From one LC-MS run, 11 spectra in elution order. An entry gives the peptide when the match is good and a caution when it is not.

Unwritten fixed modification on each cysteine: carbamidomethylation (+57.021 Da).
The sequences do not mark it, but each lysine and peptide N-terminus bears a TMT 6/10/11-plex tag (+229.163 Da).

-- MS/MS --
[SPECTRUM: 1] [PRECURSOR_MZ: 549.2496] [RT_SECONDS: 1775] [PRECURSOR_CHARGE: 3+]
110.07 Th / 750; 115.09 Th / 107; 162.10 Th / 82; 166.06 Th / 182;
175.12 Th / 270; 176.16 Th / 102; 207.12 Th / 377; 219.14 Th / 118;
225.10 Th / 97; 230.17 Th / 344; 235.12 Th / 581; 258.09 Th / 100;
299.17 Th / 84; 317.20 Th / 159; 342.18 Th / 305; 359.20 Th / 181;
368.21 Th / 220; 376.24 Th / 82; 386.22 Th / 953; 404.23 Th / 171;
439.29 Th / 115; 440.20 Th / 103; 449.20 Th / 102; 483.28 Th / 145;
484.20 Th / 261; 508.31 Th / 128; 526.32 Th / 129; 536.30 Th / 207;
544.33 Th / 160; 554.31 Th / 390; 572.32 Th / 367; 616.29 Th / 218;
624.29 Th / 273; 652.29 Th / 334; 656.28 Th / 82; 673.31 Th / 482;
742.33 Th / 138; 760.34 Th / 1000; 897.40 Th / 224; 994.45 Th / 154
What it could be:
1. SS[Phospho]PAPHSGPCPSR, confident, 98%
PTMs: phosphorylation on S2 | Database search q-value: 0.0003 | Protein: Proline-rich protein 5 (PRR5, P85299)
Assignments: 110.07 immonium H; 175.12 y1+; 207.12 internal PH-CO; 225.10 internal HS; 230.17 tag ion; 235.12 internal PH; 258.09 internal PC; 317.20 b1+; 342.18 y3-NH3+; 359.20 y3+; 386.22 b2-H3PO4+; 440.20 y8-H2O++; 449.20 y8++; 483.28 b3-H3PO4+; 484.20 b2+; 554.31 b4-H3PO4+; 616.29 y5+; 624.29 a4+; 652.29 b4+; 656.28 y6-NH3+; 673.31 y6+; 742.33 y7-H2O+; 760.34 y7+; 897.40 y8+; 994.45 y9+

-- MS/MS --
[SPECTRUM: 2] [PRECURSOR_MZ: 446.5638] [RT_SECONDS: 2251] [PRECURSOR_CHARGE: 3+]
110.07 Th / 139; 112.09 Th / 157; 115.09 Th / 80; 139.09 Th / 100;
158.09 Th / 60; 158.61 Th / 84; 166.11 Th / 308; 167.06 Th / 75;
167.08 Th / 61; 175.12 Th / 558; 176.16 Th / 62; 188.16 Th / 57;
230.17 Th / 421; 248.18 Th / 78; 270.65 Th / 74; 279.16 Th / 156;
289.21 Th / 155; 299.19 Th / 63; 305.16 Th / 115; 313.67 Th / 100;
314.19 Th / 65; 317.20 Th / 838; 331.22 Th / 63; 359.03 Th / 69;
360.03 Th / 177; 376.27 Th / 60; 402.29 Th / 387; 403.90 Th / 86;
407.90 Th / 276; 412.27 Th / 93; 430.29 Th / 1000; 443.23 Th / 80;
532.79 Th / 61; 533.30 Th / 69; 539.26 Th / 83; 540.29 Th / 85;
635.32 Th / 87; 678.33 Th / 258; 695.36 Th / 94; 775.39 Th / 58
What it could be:
1. SLPSS[Phospho]PERR, probable, 90%
2. SLPS[Phospho]SPERR, unlikely, 5%
The site of the modification is ambiguous.
PTMs: phosphorylation on S5 | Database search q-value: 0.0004 | Protein: Protein phosphatase 1 regulatory subunit 3D (PPP1R3D, O95685)
Assignments (first sequence): 112.09 immonium R-NH3; 158.09 y1-NH3+; 166.11 y2++; 175.12 y1+; 230.17 tag ion; 270.65 y4-NH3++; 279.16 y4++; 289.21 a1+; 313.67 y5-H3PO4++; 314.19 y2-NH3+; 317.20 b1+; 331.22 y2+; 402.29 a2+; 412.27 b2-H2O+; 430.29 b2+; 443.23 y3-NH3+; 533.30 b8-H3PO4++; 540.29 y4-NH3+

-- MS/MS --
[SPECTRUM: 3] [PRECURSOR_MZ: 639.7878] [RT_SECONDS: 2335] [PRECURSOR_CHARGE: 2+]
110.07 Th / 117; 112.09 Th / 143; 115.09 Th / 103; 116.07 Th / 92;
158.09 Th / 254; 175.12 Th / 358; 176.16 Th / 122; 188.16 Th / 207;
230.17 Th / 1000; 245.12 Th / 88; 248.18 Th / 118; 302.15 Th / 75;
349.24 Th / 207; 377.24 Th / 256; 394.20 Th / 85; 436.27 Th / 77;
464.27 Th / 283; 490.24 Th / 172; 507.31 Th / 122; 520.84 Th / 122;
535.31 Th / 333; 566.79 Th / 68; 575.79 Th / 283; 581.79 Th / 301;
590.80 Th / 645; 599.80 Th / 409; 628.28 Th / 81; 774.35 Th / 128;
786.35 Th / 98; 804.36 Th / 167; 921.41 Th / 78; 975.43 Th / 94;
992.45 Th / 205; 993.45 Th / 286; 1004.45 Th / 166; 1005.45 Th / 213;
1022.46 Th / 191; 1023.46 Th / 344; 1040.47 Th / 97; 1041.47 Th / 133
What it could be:
1. FSASS[Phospho]GGGGSR, likely, 70%
2. FSAS[Phospho]SGGGGSR, unlikely, 30%
The site of the modification is ambiguous.
Protein: Eukaryotic translation initiation factor 4 gamma 2 (EIF4G2, P78344)
Assignments (first sequence): 112.09 immonium R-NH3; 158.09 y1-NH3+; 175.12 y1+; 230.17 tag ion; 245.12 y2-NH3+; 302.15 y3-NH3+; 349.24 a1+; 377.24 b1+; 436.27 a2+; 464.27 b2+; 490.24 y6+; 507.31 a3+; 535.31 b3+; 590.80 prec-H3PO4++; 804.36 y10-H3PO4+

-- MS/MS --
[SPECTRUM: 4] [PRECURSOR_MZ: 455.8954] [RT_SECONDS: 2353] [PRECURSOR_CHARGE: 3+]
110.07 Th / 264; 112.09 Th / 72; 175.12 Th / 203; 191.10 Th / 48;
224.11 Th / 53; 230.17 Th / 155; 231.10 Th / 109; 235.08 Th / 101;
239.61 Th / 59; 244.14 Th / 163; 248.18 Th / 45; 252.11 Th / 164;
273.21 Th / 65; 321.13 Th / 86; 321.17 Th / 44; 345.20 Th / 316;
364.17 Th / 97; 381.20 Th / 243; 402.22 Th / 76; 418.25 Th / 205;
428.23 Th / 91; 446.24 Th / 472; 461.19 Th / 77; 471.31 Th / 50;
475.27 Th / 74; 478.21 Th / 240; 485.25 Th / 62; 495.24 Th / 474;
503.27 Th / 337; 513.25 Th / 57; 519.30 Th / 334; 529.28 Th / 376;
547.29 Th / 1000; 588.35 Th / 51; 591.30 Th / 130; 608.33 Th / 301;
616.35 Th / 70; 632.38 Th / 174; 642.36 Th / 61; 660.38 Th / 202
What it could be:
1. DTTIINHS[Phospho]R, confident, 99%
PTMs: phosphorylation on S8 | Protein: Angiomotin-like protein 1 (AMOTL1, Q8IY63)
Assignments: 110.07 immonium H; 112.09 immonium R-NH3; 175.12 y1+; 191.10 y3-H3PO4++; 224.11 internal NH-CO; 230.17 tag ion; 244.14 y2-H3PO4+; 252.11 internal NH; 345.20 b1+; 381.20 y3-H3PO4+; 418.25 a2+; 428.23 b2-H2O+; 446.24 b2+; 495.24 y4-H3PO4+; 519.30 a3+; 529.28 b3-H2O+; 547.29 b3+; 608.33 y5-H3PO4+; 632.38 a4+; 642.36 b4-H2O+; 660.38 b4+

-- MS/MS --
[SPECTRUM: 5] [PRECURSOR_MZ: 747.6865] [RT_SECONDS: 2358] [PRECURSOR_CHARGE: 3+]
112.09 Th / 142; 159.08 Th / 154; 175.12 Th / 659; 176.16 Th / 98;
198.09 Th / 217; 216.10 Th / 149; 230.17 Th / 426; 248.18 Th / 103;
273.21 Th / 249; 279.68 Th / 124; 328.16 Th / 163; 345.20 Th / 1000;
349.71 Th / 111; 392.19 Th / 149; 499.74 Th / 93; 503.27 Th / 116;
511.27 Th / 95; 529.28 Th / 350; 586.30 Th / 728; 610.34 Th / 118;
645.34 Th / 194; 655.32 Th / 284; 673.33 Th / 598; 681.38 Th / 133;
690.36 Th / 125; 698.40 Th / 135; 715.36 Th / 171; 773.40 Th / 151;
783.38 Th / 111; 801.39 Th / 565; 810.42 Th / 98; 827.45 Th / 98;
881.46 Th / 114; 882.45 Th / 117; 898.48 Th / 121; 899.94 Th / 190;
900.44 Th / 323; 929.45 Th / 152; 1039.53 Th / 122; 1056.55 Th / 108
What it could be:
1. DPSGSQQSASAAEAS[Phospho]GGLRR, probable, 95%
PTMs: phosphorylation on S15 | Protein: Sphingosine 1-phosphate receptor 5 (S1PR5, Q9H228)
Assignments: 112.09 immonium R-NH3; 159.08 internal SA; 175.12 y1+; 198.09 internal SQ-H2O; 216.10 internal SQ; 230.17 tag ion; 279.68 y5++; 345.20 b1+; 349.71 y7-H3PO4++; 511.27 b3-H2O+; 529.28 b3+; 586.30 b4+; 645.34 a5+; 655.32 b5-H2O+; 673.33 b5+; 698.40 y7-H3PO4+; 773.40 a6+; 783.38 b6-H2O+; 801.39 b6+; 827.45 y8-H3PO4+; 898.48 y9-H3PO4+; 899.94 y19-H3PO4++; 900.44 y19-H3PO4++ isotope; 929.45 b7+; 1056.55 y11-H3PO4+

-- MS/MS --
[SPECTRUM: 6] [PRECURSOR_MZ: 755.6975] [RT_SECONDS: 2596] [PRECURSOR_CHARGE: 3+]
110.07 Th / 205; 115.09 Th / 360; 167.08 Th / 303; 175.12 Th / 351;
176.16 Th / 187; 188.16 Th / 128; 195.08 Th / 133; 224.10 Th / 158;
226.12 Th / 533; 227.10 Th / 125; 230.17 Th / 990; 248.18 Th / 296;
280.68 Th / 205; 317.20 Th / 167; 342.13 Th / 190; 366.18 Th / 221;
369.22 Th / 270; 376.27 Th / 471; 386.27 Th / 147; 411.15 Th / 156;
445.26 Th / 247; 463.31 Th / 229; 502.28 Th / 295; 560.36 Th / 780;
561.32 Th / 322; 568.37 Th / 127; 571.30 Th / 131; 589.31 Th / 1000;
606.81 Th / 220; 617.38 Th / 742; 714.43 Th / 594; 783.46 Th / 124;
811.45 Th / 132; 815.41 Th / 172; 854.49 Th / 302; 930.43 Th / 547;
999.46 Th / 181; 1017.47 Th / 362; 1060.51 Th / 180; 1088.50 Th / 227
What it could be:
1. SQGSPEDSAPQAS[Phospho]PGPSK, confident, 99%
PTMs: phosphorylation on S13 | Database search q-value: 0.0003 | Protein: GEM-interacting protein (GMIP, Q9P107)
Assignments: 226.12 internal PQ; 227.10 internal PE; 230.17 tag ion; 280.68 y3++; 317.20 b1+; 342.13 internal PED; 376.27 y1+; 445.26 b2+; 463.31 y2+; 502.28 b3+; 560.36 y3+; 561.32 a4+; 571.30 b4-H2O+; 589.31 b4+; 617.38 y4+; 714.43 y5+; 783.46 y6-H3PO4+; 815.41 b6+; 854.49 y7-H3PO4+; 930.43 b7+; 999.46 b8-H2O+; 1017.47 b8+; 1060.51 a9+; 1088.50 b9+

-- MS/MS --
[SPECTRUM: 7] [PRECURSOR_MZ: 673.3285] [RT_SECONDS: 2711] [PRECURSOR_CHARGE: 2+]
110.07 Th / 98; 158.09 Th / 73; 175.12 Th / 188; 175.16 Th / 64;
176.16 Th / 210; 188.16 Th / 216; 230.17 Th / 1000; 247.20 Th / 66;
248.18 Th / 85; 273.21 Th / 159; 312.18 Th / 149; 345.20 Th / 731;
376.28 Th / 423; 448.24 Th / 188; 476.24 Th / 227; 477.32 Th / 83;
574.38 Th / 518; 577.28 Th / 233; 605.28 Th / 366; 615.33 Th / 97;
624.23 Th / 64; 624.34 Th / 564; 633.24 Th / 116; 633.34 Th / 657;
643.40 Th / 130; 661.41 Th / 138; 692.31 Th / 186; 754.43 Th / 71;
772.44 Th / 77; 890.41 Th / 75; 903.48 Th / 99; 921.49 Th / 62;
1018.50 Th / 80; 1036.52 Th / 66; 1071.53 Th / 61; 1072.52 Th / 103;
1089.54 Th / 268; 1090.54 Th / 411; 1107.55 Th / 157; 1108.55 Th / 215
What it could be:
1. DMES[Phospho]PTK, confident, 98%
PTMs: phosphorylation on S4 | Protein: Microtubule-associated protein 4 (MAP4, P27816)
Assignments: 230.17 tag ion; 345.20 b1+; 376.28 y1+; 448.24 a2+; 476.24 b2+; 477.32 y2+; 574.38 y3+; 577.28 a3+; 605.28 b3+; 624.34 prec-H3PO4++; 643.40 y4-H3PO4+; 772.44 y5-H3PO4+; 903.48 y6-H3PO4+

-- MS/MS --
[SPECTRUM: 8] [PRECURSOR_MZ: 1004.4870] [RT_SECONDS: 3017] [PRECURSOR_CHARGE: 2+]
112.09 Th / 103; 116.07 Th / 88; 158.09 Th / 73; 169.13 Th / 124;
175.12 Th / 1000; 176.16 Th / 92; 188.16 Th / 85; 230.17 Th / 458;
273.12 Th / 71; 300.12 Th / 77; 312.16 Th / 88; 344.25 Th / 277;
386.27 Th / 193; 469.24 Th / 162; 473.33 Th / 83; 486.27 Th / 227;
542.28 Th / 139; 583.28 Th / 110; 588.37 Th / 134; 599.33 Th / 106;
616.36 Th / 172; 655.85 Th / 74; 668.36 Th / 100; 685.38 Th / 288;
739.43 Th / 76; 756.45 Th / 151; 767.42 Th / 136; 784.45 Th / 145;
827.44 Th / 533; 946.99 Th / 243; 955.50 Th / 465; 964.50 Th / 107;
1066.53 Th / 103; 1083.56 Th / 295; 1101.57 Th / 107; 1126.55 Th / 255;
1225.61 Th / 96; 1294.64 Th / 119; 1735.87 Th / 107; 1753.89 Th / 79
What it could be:
1. RTES[Phospho]VPSDINNPVDR, confident, 98%
PTMs: phosphorylation on S4 | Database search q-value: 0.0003 | Protein: Kinase suppressor of Ras 1 (KSR1, Q8IVT5)
Assignments: 112.09 immonium R-NH3; 158.09 y1-NH3+; 175.12 y1+; 230.17 tag ion; 273.12 y2-NH3+; 300.12 internal PSD; 312.16 internal PVD; 386.27 b1+; 469.24 y4-NH3+; 486.27 y4+; 542.28 b8-H3PO4++; 583.28 y5-NH3+; 588.37 a3+; 599.33 b3-NH3+; 616.36 b3+; 655.85 b10-H3PO4++; 685.38 b4-H3PO4+; 784.45 b5-H3PO4+; 827.44 y7+; 955.50 prec-H3PO4++; 1083.56 b8-H3PO4+; 1126.55 y10+; 1225.61 y11+; 1735.87 b14-H3PO4+

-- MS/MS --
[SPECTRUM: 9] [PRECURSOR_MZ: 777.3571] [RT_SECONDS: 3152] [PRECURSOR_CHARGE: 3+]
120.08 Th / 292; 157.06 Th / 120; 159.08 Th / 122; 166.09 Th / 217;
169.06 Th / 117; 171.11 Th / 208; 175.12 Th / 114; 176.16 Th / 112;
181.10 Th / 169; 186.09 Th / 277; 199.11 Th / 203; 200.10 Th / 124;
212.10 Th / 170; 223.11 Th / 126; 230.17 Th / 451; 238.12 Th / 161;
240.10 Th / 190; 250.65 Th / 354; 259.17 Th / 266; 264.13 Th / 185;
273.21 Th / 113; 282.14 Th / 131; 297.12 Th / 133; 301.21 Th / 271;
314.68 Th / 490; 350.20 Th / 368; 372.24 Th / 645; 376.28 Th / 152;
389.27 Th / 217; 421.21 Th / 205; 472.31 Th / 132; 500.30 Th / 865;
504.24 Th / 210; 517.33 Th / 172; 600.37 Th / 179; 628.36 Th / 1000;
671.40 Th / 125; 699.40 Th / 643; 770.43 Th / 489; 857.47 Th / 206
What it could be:
1. AAQQAASSSGQGQQAQT[Phospho]PTGF, probable, 85%
2. AAQQAASS[Phospho]SGQGQQAQTPTGF, unlikely, 5%
3. AAQQAASSS[Phospho]GQGQQAQTPTGF, unlikely, 5%
The site of the modification is ambiguous.
PTMs: phosphorylation on T17 | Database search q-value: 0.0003 | Protein: Isoform 3 of Casein kinase I isoform alpha (CSNK1A1, P48729-3)
Assignments (first sequence): 120.08 immonium F; 159.08 internal AS; 166.09 y1+; 171.11 internal PT-CO; 181.10 internal PT-H2O; 186.09 internal GQ; 199.11 internal PT; 200.10 internal AQ; 223.11 y2+; 230.17 tag ion; 273.21 a1+; 301.21 b1+; 372.24 b2+; 421.21 y4+; 472.31 a3+; 500.30 b3+; 504.24 y5-H3PO4+; 600.37 a4+; 628.36 b4+; 671.40 a5+; 699.40 b5+; 770.43 b6+; 857.47 b7+

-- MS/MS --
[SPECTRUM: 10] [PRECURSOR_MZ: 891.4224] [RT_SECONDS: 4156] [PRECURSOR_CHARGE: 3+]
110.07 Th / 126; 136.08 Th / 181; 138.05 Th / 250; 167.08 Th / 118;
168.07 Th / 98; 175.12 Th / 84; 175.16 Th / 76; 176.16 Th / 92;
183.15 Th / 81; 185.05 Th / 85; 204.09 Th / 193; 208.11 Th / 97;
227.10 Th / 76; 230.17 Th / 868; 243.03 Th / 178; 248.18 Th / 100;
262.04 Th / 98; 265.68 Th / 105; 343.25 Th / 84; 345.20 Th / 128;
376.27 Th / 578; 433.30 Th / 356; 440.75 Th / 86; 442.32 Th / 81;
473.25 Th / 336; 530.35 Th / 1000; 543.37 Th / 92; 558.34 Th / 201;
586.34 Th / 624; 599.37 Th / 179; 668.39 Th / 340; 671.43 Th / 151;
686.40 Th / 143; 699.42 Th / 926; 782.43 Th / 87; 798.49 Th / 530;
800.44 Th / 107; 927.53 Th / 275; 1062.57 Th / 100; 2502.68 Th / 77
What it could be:
1. DQLLVESCDNEELNSS[Phospho]PGK, probable, 95%
PTMs: phosphorylation on S16 | Protein: Rho guanine nucleotide exchange factor 26 (ARHGEF26, Q96DR7)
Assignments: 230.17 tag ion; 265.68 y3++; 345.20 b1+; 376.27 y1+; 433.30 y2+; 473.25 b2+; 530.35 y3+; 558.34 a3+; 586.34 b3+; 599.37 y4-H3PO4+; 671.43 a4+; 686.40 y5-H3PO4+; 699.42 b4+; 798.49 b5+; 800.44 y6-H3PO4+; 927.53 b6+

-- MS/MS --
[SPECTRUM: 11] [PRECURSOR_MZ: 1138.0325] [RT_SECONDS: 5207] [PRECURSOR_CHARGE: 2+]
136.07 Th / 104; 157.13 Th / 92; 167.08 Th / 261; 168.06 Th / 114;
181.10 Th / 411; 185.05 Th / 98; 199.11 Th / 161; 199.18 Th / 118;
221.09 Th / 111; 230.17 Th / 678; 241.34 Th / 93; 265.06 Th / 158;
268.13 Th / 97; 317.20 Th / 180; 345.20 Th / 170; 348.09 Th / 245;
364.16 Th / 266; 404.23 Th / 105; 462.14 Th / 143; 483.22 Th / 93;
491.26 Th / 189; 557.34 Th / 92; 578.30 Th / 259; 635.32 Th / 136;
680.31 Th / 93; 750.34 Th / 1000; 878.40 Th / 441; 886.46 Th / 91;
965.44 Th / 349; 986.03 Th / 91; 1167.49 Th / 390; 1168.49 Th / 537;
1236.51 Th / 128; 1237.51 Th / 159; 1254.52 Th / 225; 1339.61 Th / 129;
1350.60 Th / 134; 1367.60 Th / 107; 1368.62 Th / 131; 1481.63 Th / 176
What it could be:
1. SSSSGDQSSDSLNS[Phospho]PTLLAL, probable, 90%
2. SSSSGDQSSDSLNSPT[Phospho]LLAL, unlikely, 5%
The site of the modification is ambiguous.
PTMs: phosphorylation on S14 | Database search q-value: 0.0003 | Protein: Fos-related antigen 2 (FOSL2, P15408)
Assignments (first sequence): 181.10 internal PT-H2O; 199.11 internal PT; 230.17 tag ion; 265.06 internal S[Phospho]P; 317.20 b1+; 404.23 b2+; 491.26 b3+; 578.30 b4+; 635.32 b5+; 750.34 b6+; 878.40 b7+; 965.44 b8+; 1167.49 b10+; 1168.49 b10+ isotope; 1236.51 b11-H2O+; 1237.51 b11-H2O+ isotope; 1254.52 b11+; 1339.61 a12+; 1367.60 b12+

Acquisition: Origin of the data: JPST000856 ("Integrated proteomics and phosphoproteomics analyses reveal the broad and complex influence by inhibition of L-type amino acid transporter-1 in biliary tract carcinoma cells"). Species of origin: Homo sapiens. Experimental condition: strain: KKU-213; material: biliary tract cancer cells; extract: IMAC phosphopeptide enrichment. The digest was prepared with trypsin. Instrument: Q Exactive.